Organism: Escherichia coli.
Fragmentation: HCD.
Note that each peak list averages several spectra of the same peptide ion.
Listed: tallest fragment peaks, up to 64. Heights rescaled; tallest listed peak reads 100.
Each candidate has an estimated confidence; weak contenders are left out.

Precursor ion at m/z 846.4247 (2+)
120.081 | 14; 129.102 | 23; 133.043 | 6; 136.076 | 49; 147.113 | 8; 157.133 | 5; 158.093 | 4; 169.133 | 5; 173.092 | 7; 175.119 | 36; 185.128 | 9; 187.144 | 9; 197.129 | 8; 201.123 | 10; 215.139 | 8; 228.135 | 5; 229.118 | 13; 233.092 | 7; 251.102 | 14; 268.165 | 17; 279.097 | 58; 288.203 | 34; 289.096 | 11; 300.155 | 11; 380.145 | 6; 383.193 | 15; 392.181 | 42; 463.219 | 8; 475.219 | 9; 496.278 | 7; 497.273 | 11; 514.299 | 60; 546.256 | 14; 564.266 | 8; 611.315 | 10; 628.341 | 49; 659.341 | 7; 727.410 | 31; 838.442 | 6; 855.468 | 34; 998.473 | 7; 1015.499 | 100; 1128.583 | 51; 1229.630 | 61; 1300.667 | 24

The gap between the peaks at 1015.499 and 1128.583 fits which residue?
The interval measures 113.084 and matches leucine or isoleucine (L/I), residue mass 113.084.

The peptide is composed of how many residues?
Residues: 14.

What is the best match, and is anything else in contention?
YDLATLC(cam)QVNPELR
Confidence: almost certain, 99%

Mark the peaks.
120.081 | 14 ?; 129.102 | 23 ?; 133.043 | 6 imm(C(cam)); 136.076 | 49 imm(Y); 147.113 | 8 ?; 157.133 | 5 internal LA-CO; 158.093 | 4 y1-NH3; 169.133 | 5 ?; 173.092 | 7 internal AT; 175.119 | 36 y1; 185.128 | 9 internal LA; 187.144 | 9 internal TL-CO; 197.129 | 8 internal TL-H2O; 201.123 | 10 internal DL-CO; 215.139 | 8 internal TL; 228.135 | 5 internal QV; 229.118 | 13 internal DL; 233.092 | 7 ?; 251.102 | 14 a2; 268.165 | 17 ?; 279.097 | 58 b2; 288.203 | 34 y2; 289.096 | 11 internal C(cam)Q; 300.155 | 11 internal DLA; 380.145 | 6 ?; 383.193 | 15 ?; 392.181 | 42 b3; 463.219 | 8 b4; 475.219 | 9 ?; 496.278 | 7 ?; 497.273 | 11 y4-NH3; 514.299 | 60 y4; 546.256 | 14 b5-H2O; 564.266 | 8 b5; 611.315 | 10 y5-NH3; 628.341 | 49 y5; 659.341 | 7 b6-H2O; 727.410 | 31 y6; 838.442 | 6 y7-NH3; 855.468 | 34 y7; 998.473 | 7 y8-NH3; 1015.499 | 100 y8; 1128.583 | 51 y9; 1229.630 | 61 y10; 1300.667 | 24 y11

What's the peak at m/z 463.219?
At m/z 463.219: b4, corresponding to the first 4 residues (YDLA), charge 1+.

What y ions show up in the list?
y1, y2, y4, y5, y6, y7, y8, y9, y10 and y11.

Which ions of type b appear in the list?
b2, b3, b4 and b5.

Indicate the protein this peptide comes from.
Ribosomal RNA large subunit methyltransferase F (rlmF, P75782), residues 18 to 31.